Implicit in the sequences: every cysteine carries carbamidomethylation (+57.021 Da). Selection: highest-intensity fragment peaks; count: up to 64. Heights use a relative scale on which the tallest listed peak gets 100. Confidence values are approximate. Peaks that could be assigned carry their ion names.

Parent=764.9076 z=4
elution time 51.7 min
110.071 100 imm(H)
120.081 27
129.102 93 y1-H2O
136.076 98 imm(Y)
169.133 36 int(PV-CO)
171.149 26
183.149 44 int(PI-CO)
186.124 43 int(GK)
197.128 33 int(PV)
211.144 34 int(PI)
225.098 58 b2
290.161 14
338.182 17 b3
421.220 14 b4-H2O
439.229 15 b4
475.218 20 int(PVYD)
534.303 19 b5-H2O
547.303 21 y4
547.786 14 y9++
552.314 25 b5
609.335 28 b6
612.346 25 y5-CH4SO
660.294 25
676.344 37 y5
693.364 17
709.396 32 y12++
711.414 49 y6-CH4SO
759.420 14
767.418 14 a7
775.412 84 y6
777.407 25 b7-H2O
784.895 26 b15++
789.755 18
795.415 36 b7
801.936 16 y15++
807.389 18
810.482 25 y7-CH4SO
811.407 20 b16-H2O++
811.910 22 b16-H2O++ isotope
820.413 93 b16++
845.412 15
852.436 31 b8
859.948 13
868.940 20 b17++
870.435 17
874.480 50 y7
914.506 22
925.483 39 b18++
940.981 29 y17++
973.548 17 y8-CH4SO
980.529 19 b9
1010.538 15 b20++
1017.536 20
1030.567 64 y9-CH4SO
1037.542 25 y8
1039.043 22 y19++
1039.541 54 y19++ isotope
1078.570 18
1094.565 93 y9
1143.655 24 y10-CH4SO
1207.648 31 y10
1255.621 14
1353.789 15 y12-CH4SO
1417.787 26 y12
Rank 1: HSITLGWGKPVYDGGAPIIGYVVEM(ox)RPK (prob. 99%)
Elemental formula: C141H218N36O38S
Calculated mass: 3055.5953 Da
Mass error: +1.9 ppm
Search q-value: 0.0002
Protein match: Titin (TTN, Q8WZ42)
Position in protein: 19438-19465
Precursor neutral mass: 3055.601 Da
Order not shown by the fragments: H1-S2, P10-V11, Y12-D13, M25-K28

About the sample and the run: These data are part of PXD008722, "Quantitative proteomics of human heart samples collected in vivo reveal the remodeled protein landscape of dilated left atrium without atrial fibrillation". Derived from Homo sapiens. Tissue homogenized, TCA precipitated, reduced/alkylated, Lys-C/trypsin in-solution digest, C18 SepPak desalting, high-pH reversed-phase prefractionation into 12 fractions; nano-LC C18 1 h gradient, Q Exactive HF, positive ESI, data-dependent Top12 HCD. Experimental condition: material: right atrium biopsy; clinical group: mitral valve regurgitation; fraction: 6. The proteins were cleaved with trypsin. Which fragmentation method? HCD.